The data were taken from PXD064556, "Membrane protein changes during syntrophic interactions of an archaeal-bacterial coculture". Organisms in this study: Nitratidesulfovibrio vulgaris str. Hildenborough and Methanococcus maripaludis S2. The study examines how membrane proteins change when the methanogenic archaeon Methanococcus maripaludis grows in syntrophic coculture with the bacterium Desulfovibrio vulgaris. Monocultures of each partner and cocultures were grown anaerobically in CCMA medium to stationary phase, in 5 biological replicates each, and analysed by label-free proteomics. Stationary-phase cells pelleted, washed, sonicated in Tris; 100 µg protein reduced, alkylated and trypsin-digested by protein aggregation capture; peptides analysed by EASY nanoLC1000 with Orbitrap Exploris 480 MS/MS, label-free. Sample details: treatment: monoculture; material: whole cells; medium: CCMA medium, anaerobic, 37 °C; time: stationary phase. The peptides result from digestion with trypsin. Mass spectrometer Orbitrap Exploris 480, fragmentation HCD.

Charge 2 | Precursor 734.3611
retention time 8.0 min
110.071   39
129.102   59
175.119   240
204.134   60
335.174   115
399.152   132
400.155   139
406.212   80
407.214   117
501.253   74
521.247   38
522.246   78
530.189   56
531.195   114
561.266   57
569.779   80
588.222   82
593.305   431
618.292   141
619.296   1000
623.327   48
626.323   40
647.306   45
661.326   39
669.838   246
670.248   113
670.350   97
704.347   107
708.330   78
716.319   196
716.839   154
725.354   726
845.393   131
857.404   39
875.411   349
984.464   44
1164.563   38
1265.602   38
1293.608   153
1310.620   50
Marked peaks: y1 +R (175.119), y5 (593.305), y6 +D (708.330), y7 +H (845.393), y8²⁺ +R (501.253), y9²⁺ +H (569.779), y10²⁺ +I (626.323), y11²⁺ +S (669.838), b5 (623.327), b7 +HD (875.411), b10 +AFA (1164.563), b11 +E (1293.608), b11²⁺ (647.306), y8-NH3 (984.464), y9-NH3²⁺ (561.266), y11-NH3²⁺ (661.326), b7-H2O (857.404), a11 (1265.602), parent-H2O²⁺ (725.354), immonium H (110.071)
Match: ESIHRHDAFAER, probability 99%
Mods: none
Chemical formula: C62H94N22O20
Precursor mass error: +4.2 ppm
Share of listed intensity explained: 50%
Cleavages seen: 9 of 11
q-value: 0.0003
Protein: GTP cyclohydrolase MptA (mptA, Q6M183)
Protein positions: 288-299
Protein's organism: Methanococcus maripaludis
Order not shown by the fragments: A8-A10